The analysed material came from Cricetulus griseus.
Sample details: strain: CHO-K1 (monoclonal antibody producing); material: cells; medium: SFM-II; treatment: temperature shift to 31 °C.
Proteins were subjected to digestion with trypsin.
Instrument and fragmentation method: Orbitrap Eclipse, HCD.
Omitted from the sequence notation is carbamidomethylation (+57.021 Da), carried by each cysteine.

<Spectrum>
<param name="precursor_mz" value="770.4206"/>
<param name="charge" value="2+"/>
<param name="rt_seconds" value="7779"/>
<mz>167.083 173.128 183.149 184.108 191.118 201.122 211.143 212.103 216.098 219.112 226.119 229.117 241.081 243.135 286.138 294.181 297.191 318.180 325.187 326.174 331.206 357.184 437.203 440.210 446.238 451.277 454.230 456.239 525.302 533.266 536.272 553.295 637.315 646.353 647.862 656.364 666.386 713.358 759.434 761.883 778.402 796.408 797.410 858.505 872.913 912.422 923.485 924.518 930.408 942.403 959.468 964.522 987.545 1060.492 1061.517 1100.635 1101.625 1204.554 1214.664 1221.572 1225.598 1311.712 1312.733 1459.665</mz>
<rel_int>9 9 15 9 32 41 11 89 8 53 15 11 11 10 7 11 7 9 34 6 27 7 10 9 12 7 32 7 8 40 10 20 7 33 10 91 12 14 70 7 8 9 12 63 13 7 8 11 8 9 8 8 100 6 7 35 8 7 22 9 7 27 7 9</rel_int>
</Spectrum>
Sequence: DLPNIEVLLSDGVR - very strong, 99%
Modified residues: none
Chemical formula: C67H114N18O23
Bonds covered: 10 of 13
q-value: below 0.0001
Precursor neutral mass: 1538.827 Da
Stretches of unproven order: D1-L2, G12-R14
Fragment matches: [(331.206, "y3"), (446.238, "y4"), (533.266, "y5"), (646.353, "y6"), (759.434, "y7"), (858.505, "y8"), (987.545, "y9"), (1100.635, "y10"), (1214.664, "y11"), (1311.712, "y12"), (656.364, "y12²⁺"), (229.117, "b2"), (326.174, "b3"), (440.210, "b4"), (553.295, "b5"), (647.862, "y12-NH3²⁺"), (536.272, "b5-NH3"), (201.122, "a2"), (525.302, "a5"), (183.149, "int. LP-CO"), (184.108, "int. PN-CO"), (211.143, "int. LP"), (212.103, "int. PN"), (243.135, "int. IE"), (325.187, "int. LPN"), (454.230, "int. PNIE")]